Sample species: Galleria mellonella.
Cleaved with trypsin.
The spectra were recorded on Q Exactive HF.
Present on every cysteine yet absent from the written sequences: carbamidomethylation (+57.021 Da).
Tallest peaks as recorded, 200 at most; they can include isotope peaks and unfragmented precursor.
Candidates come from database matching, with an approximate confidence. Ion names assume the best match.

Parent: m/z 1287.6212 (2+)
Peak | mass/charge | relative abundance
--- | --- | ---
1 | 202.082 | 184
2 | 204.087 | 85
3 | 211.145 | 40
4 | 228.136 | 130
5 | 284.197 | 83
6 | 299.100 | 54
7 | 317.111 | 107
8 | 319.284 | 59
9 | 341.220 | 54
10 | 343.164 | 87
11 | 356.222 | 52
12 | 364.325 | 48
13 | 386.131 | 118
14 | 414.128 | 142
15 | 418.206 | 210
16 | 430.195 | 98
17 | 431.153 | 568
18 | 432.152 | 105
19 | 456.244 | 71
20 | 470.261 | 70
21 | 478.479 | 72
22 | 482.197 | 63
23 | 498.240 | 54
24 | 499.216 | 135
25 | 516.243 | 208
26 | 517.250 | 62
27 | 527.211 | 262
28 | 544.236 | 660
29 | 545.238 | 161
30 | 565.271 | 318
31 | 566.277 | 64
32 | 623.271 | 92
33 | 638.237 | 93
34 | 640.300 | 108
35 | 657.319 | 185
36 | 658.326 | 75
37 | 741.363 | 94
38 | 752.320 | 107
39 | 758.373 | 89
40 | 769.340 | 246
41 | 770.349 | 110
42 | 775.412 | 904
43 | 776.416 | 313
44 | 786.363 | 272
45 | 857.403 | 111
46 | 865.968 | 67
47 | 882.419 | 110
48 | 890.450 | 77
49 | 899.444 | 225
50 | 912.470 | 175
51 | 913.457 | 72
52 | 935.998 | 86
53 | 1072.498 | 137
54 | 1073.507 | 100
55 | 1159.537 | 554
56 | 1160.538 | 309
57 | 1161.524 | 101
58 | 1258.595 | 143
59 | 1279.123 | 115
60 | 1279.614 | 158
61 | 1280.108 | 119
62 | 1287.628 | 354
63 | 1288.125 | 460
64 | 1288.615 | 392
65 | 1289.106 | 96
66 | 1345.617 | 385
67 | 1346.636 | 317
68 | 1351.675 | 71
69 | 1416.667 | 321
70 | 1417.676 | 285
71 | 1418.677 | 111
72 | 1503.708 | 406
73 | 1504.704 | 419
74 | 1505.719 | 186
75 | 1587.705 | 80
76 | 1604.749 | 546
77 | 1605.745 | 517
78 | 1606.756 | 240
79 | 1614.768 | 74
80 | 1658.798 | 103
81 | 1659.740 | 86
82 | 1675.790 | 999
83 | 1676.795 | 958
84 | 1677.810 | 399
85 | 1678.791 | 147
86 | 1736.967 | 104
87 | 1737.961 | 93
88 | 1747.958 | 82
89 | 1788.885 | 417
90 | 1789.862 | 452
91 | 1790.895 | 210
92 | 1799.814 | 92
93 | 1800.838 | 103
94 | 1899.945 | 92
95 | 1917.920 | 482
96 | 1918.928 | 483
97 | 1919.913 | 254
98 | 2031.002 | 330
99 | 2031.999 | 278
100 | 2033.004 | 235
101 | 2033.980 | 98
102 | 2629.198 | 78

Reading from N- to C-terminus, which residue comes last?
Arginine (R).

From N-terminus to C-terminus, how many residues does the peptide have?
24 residues in total.

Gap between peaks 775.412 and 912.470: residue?
The gap amounts to 137.058; the matching residue is histidine (H) at residue mass 137.059.

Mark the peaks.
y4 (418.206); y5 (565.271); y7 (775.412); y8 (912.470); y9 (1072.498); y10 (1159.537); y11 (1258.595); y12 (1345.617); y13 (1416.667); y14 (1503.708); y15 (1604.749); y16 (1675.790); y17 (1788.885); y18 (1917.920); y19 (2031.002); b2 (202.082); b3 (317.111); b4 (431.153); b5 (544.236); b6 (657.319); b7 (786.363); b8 (899.444); b17 (1799.814); y7-NH3 (758.373); y15-NH3 (1587.705); b3-H2O (299.100); b4-NH3 (414.128); b5-NH3 (527.211); b6-NH3 (640.300); b7-NH3 (769.340); b8-NH3 (882.419); a5 (516.243); precursor-NH3++ (1279.123); int PI (211.145); int NI (228.136); int NII (341.220); int DNI (343.164); int SDNI (430.195); int DNII (456.244); int NIIE (470.261); b4 13C (432.152); a5 13C (517.250); b5 13C (545.238); y5 13C (566.277); b6 13C (658.326); b7-NH3 13C (770.349); y7 13C (776.416); y9 13C (1073.507); y10 13C (1160.538); precursor-NH3++ 13C (1279.614); precursor-NH3++ 13C2 (1280.108); y13 13C (1417.676); y13 13C2 (1418.677); y14 13C (1504.704); y14 13C2 (1505.719); y15 13C (1605.745); y15 13C2 (1606.756); y16 13C (1676.795); y16 13C2 (1677.810); y18 13C (1918.928); y19 13C (2031.999); y19 13C2 (2033.004)

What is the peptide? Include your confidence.
NSDNIIEIATSASVSCHPIFGADR (99%)

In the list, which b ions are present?
b2, b3, b4, b5, b6, b7, b8 and b17.

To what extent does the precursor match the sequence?
The expected m/z is 1287.6163, making the error +3.8 ppm.